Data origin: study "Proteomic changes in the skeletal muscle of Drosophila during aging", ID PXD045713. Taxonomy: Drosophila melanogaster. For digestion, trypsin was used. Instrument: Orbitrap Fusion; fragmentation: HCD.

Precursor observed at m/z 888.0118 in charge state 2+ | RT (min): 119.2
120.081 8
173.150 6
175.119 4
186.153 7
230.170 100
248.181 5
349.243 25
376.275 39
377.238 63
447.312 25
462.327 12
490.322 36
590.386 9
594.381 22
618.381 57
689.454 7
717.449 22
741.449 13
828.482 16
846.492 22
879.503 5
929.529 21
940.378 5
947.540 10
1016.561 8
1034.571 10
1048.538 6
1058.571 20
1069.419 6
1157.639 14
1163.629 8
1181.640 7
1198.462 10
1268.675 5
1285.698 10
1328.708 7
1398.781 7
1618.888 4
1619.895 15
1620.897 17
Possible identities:
1) (+229.16)-FIQVETSFFAK(+229.16) [99%]
Chemical formula: C80[13C]8H133N15[15N]2O21 | Theoretical neutral mass: 1774.0071 Da | Precursor mass error: +1.1 ppm | Share of listed intensity explained: 88% | Backbone bonds with an ion: 10 of 10 | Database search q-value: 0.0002 | Measured neutral mass: 1774.009 Da | Order taken from the database: none
Labelled peaks: 376.28 y1; 447.31 y2; 594.38 y3; 741.45 y4; 828.48 y5; 929.53 y6; 1058.57 y7; 1157.64 y8; 1285.70 y9; 1398.78 y10; 377.24 b1; 490.32 b2; 618.38 b3; 717.45 b4; 846.49 b5; 947.54 b6; 1034.57 b7; 1181.64 b8; 1328.71 b9; 1268.68 y9-17; 1016.56 b7-18; 1163.63 b8-18; 349.24 a1; 462.33 a2; 590.39 a3; 689.45 a4; 879.50 parent-17^2; 120.08 imm. F; 230.17 tag ion